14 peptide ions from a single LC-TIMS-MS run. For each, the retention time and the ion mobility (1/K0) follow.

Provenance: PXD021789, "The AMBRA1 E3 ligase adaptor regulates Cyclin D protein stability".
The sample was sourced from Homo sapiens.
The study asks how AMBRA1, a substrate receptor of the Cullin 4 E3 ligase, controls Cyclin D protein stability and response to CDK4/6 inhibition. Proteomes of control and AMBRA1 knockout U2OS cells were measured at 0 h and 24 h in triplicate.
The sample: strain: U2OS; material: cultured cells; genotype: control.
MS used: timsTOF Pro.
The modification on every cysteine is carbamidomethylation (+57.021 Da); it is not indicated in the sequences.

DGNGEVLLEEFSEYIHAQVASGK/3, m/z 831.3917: 37.6 min, 1/K0 0.965
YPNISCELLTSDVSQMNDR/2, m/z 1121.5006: 25.0 min, 1/K0 1.239
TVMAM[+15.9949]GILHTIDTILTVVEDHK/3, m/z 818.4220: 43.8 min, 1/K0 1.053
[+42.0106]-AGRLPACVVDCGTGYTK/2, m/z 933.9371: 19.3 min, 1/K0 1.141
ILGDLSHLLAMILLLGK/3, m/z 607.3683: 47.0 min, 1/K0 0.902
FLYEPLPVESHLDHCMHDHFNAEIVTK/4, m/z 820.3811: 23.9 min, 1/K0 1.045
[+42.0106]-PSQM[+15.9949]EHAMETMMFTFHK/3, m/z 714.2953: 28.8 min, 1/K0 0.967
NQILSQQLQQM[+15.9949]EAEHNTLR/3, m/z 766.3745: 16.3 min, 1/K0 0.991
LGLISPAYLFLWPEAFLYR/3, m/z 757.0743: 47.0 min, 1/K0 1.055
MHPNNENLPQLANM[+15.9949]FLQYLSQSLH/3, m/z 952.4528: 44.4 min, 1/K0 1.054
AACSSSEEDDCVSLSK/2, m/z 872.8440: 8.8 min, 1/K0 1.069
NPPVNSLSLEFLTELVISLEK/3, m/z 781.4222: 47.0 min, 1/K0 1.008
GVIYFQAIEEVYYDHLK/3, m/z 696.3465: 32.9 min, 1/K0 0.942
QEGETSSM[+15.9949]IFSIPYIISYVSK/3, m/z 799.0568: 37.4 min, 1/K0 1.050